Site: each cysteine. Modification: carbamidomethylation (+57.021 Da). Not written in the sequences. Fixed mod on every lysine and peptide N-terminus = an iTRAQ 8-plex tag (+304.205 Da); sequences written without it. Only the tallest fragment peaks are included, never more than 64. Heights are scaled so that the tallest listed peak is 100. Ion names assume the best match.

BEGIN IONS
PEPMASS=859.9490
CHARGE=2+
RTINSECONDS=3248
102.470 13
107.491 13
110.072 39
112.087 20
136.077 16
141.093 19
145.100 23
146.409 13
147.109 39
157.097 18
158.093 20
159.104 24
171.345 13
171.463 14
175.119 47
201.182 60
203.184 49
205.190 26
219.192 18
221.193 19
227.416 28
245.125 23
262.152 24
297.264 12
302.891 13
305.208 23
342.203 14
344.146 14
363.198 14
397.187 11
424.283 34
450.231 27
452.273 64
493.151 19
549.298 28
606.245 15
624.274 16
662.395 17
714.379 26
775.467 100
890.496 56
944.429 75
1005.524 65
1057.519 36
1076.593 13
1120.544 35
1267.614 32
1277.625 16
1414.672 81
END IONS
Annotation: 175.119 is y1 | 262.152 is y2 | 363.198 is y3 | 450.231 is y4 | 549.298 is y5 | 662.395 is y6 | 775.467 is y7 | 890.496 is y8 | 1005.524 is y9 | 1120.544 is y10 | 1267.614 is y11 | 452.273 is b1 | 714.379 is b3 | 944.429 is b5 | 1057.519 is b6 | 158.093 is y1-NH3 | 245.125 is y2-NH3 | 424.283 is a1 | 342.203 is DLL internal | 344.146 is DDL internal | 112.087 is imm R-NH3
Best candidate: FFDDDLLVSTSR (near certain, 99%)
PTMs: only the fixed ones
Theoretical neutral mass: 1717.8830 Da
Share of listed intensity explained: 54%
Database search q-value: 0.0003
Protein: Retinal rod rhodopsin-sensitive cGMP 3',5'-cyclic phosphodiesterase subunit delta (PDE6D, A0A8C2NE83)
Residues: 133-144
Protein's organism: Capra hircus
Observed mass: 1717.883 Da

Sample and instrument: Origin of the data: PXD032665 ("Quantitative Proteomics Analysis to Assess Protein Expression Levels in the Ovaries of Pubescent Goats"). Species: Capra hircus. For digestion, trypsin was used. Note that the instrument was Q Exactive HF.